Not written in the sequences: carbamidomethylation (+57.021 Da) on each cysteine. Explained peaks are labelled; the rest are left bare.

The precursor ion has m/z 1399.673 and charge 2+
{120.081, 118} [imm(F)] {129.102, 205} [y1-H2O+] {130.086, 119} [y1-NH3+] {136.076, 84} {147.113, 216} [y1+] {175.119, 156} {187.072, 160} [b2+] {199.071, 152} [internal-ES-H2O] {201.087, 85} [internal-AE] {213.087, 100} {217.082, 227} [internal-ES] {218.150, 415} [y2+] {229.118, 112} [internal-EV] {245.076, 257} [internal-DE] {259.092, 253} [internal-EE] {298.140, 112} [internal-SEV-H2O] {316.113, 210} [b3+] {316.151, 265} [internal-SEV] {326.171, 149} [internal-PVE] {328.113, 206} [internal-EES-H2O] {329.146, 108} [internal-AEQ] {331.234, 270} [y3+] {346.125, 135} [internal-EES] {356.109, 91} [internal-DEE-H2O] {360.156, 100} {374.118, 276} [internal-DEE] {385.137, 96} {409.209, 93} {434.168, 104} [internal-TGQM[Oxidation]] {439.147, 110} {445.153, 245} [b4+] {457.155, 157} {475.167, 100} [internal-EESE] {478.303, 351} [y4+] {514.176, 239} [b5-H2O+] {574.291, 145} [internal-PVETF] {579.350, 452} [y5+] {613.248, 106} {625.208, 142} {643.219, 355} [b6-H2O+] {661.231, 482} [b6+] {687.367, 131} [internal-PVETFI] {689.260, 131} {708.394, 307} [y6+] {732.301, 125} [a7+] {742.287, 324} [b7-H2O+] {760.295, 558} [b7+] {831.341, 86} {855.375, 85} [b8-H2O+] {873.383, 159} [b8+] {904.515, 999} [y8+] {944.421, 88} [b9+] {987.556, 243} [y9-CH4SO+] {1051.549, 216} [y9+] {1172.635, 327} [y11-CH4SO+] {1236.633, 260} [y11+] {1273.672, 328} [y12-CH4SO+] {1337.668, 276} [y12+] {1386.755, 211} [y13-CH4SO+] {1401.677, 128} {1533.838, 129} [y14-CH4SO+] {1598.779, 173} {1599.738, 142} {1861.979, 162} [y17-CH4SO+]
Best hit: ADEESEVIAEQFLTGQM[Oxidation]PVETFIAK
Match confidence: very strong
Chemical formula: C123H192N28O44S
Intensity explained: 86%
Cleavages seen: 17 of 24
Precursor neutral mass: 2797.331 Da
Order taken from the database: A1-D2, S5-E6, E10-L13, G15-Q16, P18-V19

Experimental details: The study's record names Spodoptera frugiperda and Trichoplusia ni. Recorded for this sample: strain: Sf21; material: cells; extract: tryptic peptides, high pH reversed-phase prefractionated; method: MaxQuant Andromeda peak list, HCD FTMS. Enzyme: trypsin. Note that fragments of known charge are reported as if singly charged.